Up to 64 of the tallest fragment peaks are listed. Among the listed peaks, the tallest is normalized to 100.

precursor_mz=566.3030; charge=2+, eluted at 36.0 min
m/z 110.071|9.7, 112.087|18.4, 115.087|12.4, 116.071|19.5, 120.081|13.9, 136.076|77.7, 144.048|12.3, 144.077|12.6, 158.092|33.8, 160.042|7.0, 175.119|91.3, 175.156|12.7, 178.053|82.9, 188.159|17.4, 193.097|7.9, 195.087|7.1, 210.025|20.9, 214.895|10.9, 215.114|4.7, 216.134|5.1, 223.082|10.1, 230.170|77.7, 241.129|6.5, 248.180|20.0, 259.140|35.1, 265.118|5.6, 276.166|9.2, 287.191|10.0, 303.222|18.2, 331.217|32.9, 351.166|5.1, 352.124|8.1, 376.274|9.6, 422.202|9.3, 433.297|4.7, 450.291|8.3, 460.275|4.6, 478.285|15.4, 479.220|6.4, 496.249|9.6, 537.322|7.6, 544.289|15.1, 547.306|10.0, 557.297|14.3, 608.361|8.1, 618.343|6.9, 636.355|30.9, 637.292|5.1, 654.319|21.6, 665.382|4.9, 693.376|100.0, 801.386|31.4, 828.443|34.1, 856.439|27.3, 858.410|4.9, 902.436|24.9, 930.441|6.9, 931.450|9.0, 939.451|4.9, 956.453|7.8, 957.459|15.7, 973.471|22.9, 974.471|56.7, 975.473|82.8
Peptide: [TMT6plex]-TFSAGYTR
Estimated probability: 99%
Mods: a TMT 6/10/11-plex tag on the N-terminus | Formula: C48[13C]4H79N12[15N]O15 | Monoisotopic mass: 1130.5923 Da | Precursor mass error: -0.8 ppm | Order taken from the database: S3-A4
Identified fragments: b5 (693.376); y1 (175.119); Imm-Y (136.076); tag ion (230.170); y2-NH3 (259.140); a6 (828.443); y1-NH3 (158.092); b1 (331.217); y7 (801.386); b4 (636.355); b6 (856.439); y6 (654.319); Imm-R-NH3 (112.087); a1 (303.222); b2 (478.285); prec-H2O²⁺ (557.297); Imm-F (120.081); b3-H2O (547.306); y4 (496.249); y3-NH3 (422.202); y2 (276.166); a2 (450.291); a4 (608.361); a3 (537.322); b4-H2O (618.343); y4-NH3 (479.220); int(YT) (265.118); y6-NH3 (637.292); a5 (665.382); b2-H2O (460.275)

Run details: The peptides result from digestion with trypsin.